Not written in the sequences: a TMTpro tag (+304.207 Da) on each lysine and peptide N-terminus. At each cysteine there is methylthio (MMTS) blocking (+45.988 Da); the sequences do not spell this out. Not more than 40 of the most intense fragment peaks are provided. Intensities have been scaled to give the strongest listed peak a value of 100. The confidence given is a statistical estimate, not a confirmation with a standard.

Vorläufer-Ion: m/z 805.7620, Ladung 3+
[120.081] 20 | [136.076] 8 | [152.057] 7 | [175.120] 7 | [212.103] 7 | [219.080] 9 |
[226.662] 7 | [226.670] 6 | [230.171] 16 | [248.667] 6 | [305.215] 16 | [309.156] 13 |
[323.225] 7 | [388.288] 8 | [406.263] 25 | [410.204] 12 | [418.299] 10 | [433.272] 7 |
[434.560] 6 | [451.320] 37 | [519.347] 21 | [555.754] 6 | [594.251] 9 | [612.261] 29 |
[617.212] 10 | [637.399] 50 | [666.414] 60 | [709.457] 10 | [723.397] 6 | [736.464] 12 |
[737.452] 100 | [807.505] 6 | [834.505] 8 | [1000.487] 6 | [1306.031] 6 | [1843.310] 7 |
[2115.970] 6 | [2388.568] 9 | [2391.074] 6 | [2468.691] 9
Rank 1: TIFAPPNTSDMEAVWK
Estimated confidence: 99%
Modified residues: only the fixed ones; Monoisotopic mass: 2414.2801 Da; Bonds covered: 9 of 15; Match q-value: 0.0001; Organism: Homo sapiens
Fragment ions:
immonium F	120.081
internal PN	212.103
whole tag	305.215
internal PPN	309.156
b1	406.263
internal PPNT	410.204
y1	451.320
b2	519.347
internal PPNTSD	612.261
y2	637.399
b3	666.414
a4	709.457
y3	736.464
b4	737.452
y4	807.505
b5	834.505

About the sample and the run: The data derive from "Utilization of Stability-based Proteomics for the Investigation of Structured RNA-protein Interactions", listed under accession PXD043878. Organism(s): Homo sapiens. Protease used: trypsin. Instrument: Orbitrap Exploris 480, HCD.